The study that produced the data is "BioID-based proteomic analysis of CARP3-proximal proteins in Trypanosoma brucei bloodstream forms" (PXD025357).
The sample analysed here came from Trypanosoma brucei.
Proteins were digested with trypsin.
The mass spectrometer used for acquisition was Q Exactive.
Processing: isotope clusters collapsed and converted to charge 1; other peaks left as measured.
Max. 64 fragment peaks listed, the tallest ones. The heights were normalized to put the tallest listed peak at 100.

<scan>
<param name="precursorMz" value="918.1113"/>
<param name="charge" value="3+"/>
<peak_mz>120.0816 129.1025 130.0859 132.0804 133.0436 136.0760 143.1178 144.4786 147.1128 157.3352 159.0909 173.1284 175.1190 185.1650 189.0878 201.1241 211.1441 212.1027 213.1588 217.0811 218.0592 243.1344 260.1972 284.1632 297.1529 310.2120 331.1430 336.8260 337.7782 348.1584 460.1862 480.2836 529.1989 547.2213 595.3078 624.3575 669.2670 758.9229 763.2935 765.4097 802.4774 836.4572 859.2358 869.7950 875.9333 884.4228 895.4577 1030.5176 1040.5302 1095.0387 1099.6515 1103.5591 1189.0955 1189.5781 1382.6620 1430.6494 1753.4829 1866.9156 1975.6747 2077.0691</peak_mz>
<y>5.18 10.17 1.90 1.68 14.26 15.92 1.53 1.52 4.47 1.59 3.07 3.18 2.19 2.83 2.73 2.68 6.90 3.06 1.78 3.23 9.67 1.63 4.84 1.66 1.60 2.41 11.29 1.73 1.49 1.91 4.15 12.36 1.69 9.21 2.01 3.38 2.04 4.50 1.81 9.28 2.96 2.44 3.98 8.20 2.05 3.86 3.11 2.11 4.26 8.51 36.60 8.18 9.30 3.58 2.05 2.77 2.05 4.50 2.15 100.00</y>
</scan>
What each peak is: y1 +K (147.1128); y2 +I (260.1972); y4 +GY (480.2836); y5 +D (595.3078); y7 +GL (765.4097); y8 +A (836.4572); y13 (1382.6620); y17 2+ (884.4228); y18 +V (1866.9156); y20 +PL (2077.0691); y21 2+ +E (1103.5591); b2 +TD (217.0811); b5 +C[Carbamidomethyl]GL (547.2213); y1-H2O (129.1025); y1-NH3 (130.0859); y17-NH3 2+ (875.9333); y20-NH3 2+ (1030.5176); y21-NH3 2+ (1095.0387); b5-H2O (529.1989); a2 (189.0878); int. LV-CO (185.1650); int. PL (211.1441); int. LV (213.1588); int. C[Carbamidomethyl]G (218.0592); int. LE (243.1344); int. PLV (310.2120); int. C[Carbamidomethyl]GL (331.1430); int. C[Carbamidomethyl]GLE (460.1862); imm(C(cam)) (133.0436); imm(Y) (136.0760)
Assignment: TDC[Carbamidomethyl]GLEPLVEGAKGEQMTAGLDGYIK
Reliability: probable
Not ruled out: none in contention
Modifications: carbamidomethylation on C3
Organism: Trypanosoma brucei
Order taken from the database: T1-D2, C3-L5, P7-L8, E10-K13, G14-T18, G20-L21, G23-Y24